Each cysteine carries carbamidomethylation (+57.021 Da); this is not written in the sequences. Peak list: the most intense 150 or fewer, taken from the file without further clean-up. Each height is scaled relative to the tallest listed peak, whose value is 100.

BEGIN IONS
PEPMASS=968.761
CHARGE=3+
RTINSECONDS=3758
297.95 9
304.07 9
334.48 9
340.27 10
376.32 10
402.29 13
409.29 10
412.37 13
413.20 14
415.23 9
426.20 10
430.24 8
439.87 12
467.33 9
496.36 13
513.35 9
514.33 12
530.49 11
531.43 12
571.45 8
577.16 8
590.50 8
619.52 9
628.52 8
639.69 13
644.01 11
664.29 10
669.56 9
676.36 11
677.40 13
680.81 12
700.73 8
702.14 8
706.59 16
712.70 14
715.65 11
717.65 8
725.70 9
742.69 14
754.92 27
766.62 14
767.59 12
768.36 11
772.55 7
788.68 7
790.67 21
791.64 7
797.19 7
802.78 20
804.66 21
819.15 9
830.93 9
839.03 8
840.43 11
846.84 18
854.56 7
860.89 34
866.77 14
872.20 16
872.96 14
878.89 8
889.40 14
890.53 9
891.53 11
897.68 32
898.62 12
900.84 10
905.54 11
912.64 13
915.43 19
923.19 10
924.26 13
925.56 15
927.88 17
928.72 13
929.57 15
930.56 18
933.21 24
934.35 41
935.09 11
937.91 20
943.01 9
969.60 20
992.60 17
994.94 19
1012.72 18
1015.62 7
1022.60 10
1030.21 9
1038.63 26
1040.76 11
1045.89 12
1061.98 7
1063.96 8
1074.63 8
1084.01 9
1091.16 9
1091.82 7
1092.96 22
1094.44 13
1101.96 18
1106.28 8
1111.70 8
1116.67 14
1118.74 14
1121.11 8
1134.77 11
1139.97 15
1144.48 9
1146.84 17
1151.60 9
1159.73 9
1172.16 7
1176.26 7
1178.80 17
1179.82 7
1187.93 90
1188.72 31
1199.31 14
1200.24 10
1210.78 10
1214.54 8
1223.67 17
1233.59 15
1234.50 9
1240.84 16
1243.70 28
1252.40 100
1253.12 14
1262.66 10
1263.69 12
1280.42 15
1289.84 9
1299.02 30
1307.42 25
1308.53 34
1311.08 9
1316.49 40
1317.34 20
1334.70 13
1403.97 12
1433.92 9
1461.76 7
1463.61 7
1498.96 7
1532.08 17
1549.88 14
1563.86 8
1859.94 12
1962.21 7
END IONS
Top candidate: SWQEGDTYACVVMHEALHNHYTQK
Chance of being right: 0.99
Formula: C126H182N36O40S2; Theoretical neutral mass: 2903.2755 Da; Share of listed intensity explained: 25%; Backbone bonds with an ion: 11 of 23; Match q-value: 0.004; Peptide ends: one end was not made by the enzyme; Order not fixed by the main ion series: S1-W2, G5-D6, T7-A9, C10-H14, L17-H18, H20-Y21, T22-K24
Peak assignments:
376.32: y3
676.36: y5
790.67: y6
1040.76: y8
1111.70: y9
1240.84: y10
934.35: y15++
1101.96: y18++
1187.93: y20++
1252.40: y21++
1316.49: y22++
402.29: b3
531.43: b4
1038.63: b9
897.68: b15++
933.21: b16++
772.55: y6-H2O
513.35: b4-H2O
571.45: b5-NH3
1106.28: b19-H2O++
804.66: y13++ or b7
791.64: y6 iso1

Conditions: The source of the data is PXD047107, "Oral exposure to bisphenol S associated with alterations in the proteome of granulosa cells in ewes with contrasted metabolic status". Sample: Ovis aries. Sample details: strain: Ile-de-France; material: granulosa cells from preovulatory follicles; fraction: gel band 2. The proteins underwent trypsin digestion. Analysis was carried out on LTQ Orbitrap Velos. Fragments were measured at unit resolution, so match them within 0.5 m/z.